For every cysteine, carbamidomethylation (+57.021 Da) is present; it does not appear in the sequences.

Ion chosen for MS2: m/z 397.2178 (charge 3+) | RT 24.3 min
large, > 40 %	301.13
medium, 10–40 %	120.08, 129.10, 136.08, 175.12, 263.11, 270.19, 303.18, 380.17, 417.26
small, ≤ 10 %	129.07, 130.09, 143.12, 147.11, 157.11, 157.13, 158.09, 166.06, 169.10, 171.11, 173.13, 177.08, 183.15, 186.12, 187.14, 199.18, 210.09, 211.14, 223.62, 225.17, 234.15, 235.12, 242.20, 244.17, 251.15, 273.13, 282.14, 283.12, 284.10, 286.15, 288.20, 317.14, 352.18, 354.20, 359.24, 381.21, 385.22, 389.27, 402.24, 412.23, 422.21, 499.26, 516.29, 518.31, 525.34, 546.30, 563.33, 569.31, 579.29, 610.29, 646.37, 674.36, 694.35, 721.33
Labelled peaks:
175.12	y1
303.18	y2
402.24	y3
516.29	y4
270.19	b2
417.26	b3
546.30	b4
674.36	b5
157.11	y1-H2O
158.09	y1-NH3
286.15	y2-NH3
385.22	y3-NH3
499.26	y4-NH3
242.20	a2
389.27	a3
518.31	a4
120.08	imm(F)
Putative peptide: RLFEQNVQR
Certainty: secure
Other possibilities: n/a
PTMs: none | Chemical formula: C51H84N18O15 | Calculated monoisotopic mass: 1188.6364 Da | Bond coverage: 7 of 8 | From protein: NEDD8-conjugating enzyme Ubc12 (Ube2m, P61082) | Neutral mass: 1188.632 Da | Stretches of unproven order: R1-L2

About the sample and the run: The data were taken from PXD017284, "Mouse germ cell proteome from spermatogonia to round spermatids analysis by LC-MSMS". The sample derives from Mus musculus. Recorded for this sample: material: male germ cells; fraction: fraction 4. Digestion enzyme: trypsin. Mass spectrometer Q Exactive HF, fragmentation HCD.